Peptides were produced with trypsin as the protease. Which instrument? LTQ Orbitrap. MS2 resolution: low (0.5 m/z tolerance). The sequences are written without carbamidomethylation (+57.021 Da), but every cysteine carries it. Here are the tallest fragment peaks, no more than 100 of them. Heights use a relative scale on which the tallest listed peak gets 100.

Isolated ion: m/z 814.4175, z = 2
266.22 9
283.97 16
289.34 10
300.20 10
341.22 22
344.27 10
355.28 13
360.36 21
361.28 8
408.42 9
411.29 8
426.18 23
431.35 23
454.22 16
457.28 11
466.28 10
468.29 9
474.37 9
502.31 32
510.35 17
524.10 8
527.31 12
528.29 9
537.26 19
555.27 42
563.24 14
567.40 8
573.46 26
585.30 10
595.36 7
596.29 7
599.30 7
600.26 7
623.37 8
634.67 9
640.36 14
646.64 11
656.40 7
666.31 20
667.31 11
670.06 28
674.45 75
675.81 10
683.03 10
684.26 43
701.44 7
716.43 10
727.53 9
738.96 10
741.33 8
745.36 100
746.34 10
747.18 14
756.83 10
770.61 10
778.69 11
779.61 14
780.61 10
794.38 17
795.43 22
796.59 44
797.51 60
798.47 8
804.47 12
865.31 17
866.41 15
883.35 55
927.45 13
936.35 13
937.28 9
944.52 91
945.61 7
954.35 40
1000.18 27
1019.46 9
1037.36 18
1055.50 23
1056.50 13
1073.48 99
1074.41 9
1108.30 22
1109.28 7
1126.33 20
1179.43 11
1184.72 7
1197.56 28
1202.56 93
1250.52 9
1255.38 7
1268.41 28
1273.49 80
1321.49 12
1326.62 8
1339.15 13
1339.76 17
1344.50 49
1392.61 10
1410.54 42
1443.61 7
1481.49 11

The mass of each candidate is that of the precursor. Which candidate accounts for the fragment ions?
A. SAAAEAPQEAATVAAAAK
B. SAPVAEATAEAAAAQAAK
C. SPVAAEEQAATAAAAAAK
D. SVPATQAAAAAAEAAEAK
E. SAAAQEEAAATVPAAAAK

The answer is C.

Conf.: confident, 99%
Peaks accounted for: {"266.22": "b3-H2O", "283.97": "b3", "289.34": "y3", "355.28": "b4", "360.36": "y4", "426.18": "b5", "431.35": "y5", "502.31": "y6", "527.31": "a6", "537.26": "b6-H2O or y12²⁺", "555.27": "b6", "573.46": "y7", "666.31": "b7-H2O", "667.31": "b7-H2O 13C", "674.45": "y8", "684.26": "b7", "745.36": "y9", "746.34": "y9 13C", "794.38": "b8-H2O", "795.43": "b8-NH3", "865.31": "b9-H2O", "883.35": "b9", "927.45": "y11-NH3", "936.35": "b10-H2O", "937.28": "b10-H2O 13C", "944.52": "y11", "945.61": "y11 13C", "954.35": "b10", "1037.36": "b11-H2O", "1055.50": "b11", "1056.50": "b11 13C", "1073.48": "y12", "1074.41": "y12 13C", "1126.33": "b12", "1179.43": "b13-H2O", "1184.72": "y13-H2O", "1197.56": "b13", "1202.56": "y13", "1250.52": "b14-H2O", "1255.38": "y14-H2O", "1268.41": "b14", "1273.49": "y14", "1321.49": "b15-H2O", "1326.62": "y15-H2O", "1339.76": "b15", "1344.50": "y15", "1392.61": "b16-H2O", "1410.54": "b16", "1443.61": "y16", "1481.49": "b17"}